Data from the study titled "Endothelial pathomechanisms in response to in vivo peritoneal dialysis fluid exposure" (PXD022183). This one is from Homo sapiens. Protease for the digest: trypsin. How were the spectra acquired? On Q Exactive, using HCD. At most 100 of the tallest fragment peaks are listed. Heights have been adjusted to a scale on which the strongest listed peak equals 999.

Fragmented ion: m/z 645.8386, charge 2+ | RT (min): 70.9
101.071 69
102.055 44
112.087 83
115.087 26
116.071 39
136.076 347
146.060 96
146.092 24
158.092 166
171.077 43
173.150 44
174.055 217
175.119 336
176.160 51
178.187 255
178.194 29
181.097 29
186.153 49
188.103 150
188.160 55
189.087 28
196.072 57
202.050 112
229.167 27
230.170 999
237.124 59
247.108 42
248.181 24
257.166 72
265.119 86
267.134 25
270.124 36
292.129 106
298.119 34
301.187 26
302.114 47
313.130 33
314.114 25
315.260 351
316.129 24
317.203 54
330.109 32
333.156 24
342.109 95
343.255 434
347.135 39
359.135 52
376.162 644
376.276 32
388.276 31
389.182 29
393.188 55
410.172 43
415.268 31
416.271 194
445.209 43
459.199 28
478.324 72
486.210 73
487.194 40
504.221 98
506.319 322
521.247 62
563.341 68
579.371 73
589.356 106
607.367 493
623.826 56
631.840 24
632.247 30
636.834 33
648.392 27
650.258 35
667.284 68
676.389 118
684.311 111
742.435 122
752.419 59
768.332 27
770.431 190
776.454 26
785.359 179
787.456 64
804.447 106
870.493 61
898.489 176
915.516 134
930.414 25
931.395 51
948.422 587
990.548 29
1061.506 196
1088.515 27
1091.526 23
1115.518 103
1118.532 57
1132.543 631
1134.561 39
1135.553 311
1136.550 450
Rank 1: [+229.1629]-IYTYQW[+31.9898]R
Chance of being right: 0.90
PTMs: a TMT 6/10/11-plex tag on the N-terminus and dioxidation on W6 | Chemical formula: C58[13C]4H88N13[15N]O16 | Backbone bonds with an ion: 6 of 6 | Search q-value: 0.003 | Precursor neutral mass: 1289.663 Da | Residues whose order the peaks leave open: none
Peak identities: 101.071 [imm Q]; 112.087 [imm R-NH3]; 136.076 [imm Y]; 158.092 [y1-NH3+]; 175.119 [y1+]; 230.170 [cleaved tag]; 237.124 [int. YT-CO]; 247.108 [int. YT-H2O]; 265.119 [int. YT]; 292.129 [int. YQ]; 315.260 [a1+]; 343.255 [b1+]; 347.135 [int. QW[+31.9898]]; 376.162 [y2-NH3+]; 393.188 [y2+]; 478.324 [a2+]; 504.221 [y3-NH3+]; 506.319 [b2+]; 521.247 [y3+]; 579.371 [a3+]; 589.356 [b3-H2O+]; 607.367 [b3+]; 636.834 [precursor-H2O++]; 667.284 [y4-NH3+]; 684.311 [y4+]; 742.435 [a4+]; 752.419 [b4-H2O+]; 768.332 [y5-NH3+]; 770.431 [b4+]; 785.359 [y5+]; 870.493 [a5+]; 898.489 [b5+]; 930.414 [y6-H2O+]; 931.395 [y6-NH3+]; 948.422 [y6+]